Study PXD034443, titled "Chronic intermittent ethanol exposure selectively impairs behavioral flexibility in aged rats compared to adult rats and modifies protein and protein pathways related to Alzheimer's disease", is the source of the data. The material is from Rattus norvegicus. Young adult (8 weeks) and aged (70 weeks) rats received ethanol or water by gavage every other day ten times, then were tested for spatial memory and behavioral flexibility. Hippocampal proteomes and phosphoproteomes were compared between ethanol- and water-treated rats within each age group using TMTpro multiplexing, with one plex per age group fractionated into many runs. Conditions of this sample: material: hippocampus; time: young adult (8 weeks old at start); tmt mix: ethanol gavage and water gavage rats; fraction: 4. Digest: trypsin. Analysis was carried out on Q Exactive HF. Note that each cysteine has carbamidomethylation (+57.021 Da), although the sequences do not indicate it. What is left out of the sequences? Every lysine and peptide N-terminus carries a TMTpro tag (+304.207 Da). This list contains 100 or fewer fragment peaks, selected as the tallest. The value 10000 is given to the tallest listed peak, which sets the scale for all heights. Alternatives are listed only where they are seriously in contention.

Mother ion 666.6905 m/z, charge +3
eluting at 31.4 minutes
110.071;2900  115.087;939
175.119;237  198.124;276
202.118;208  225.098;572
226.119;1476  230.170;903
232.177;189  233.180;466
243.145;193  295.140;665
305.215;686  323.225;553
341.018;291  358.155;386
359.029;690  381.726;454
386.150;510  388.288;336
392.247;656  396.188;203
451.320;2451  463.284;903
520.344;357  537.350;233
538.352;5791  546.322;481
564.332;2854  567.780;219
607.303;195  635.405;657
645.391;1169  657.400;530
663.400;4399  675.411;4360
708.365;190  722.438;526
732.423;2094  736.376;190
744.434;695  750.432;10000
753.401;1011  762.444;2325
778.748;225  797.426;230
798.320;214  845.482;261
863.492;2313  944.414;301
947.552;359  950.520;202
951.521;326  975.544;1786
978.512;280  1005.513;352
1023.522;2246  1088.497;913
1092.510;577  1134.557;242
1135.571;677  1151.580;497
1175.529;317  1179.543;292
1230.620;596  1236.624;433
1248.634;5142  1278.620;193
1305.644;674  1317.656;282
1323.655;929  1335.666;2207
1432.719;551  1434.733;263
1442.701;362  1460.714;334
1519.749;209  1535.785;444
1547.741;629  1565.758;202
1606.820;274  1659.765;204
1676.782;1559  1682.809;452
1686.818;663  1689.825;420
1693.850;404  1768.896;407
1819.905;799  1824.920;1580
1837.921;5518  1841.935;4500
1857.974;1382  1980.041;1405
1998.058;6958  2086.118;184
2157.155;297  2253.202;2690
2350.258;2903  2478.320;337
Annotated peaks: {"451.320": "y1 +K", "538.352": "y2 +S", "675.411": "y3 +H", "762.444": "y4 +S", "381.726": "y4(2+)", "863.492": "y5 +T", "1023.522": "y6 +C", "1151.580": "y7 +Q", "1248.634": "y8 +P", "1335.666": "y9 +S", "1434.733": "y10 +V", "1535.785": "y11 +T", "1606.820": "y12 +A", "392.247": "b1 +S", "463.284": "b2 +A", "564.332": "b3 +T", "663.400": "b4 +V", "750.432": "b5 +S", "975.544": "b7 +PQ", "1135.571": "b8 +C", "1236.624": "b9 +T", "1323.655": "b10 +S", "1460.714": "b11 +H", "1547.741": "b12 +S", "520.344": "y2-H2O", "657.400": "y3-H2O", "744.434": "y4-H2O", "845.482": "y5-H2O", "1005.513": "y6-H2O", "1134.557": "y7-NH3", "567.780": "y7-NH3(2+)", "1230.620": "y8-H2O", "1317.656": "y9-H2O", "546.322": "b3-H2O", "645.391": "b4-H2O", "732.423": "b5-H2O", "1305.644": "b10-H2O", "1442.701": "b11-H2O", "635.405": "a4", "722.438": "a5", "947.552": "a7", "1432.719": "a11", "1519.749": "a12", "1998.058": "p", "198.124": "PQ-CO internal", "225.098": "SH internal", "226.119": "PQ internal", "386.150": "PQC internal", "110.071": "imm. H", "305.215": "intact tag"}
Suggested sequence: SATVSPQCTSHSK [0.99]
Modifications: only the fixed ones
Elemental formula: C71[13C]14H142N20[15N]4O28S
Monoisotopic mass: 1997.0497 Da
Mass error: -0.0 ppm
Explained intensity: 67%
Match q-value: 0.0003
Protein match: Sorbin and SH3 domain containing 1 (Sorbs1, A0ABK0LDC1)
Location: 1267-1279
Precursor neutral mass: 1997.050 Da
Stretches of unproven order: none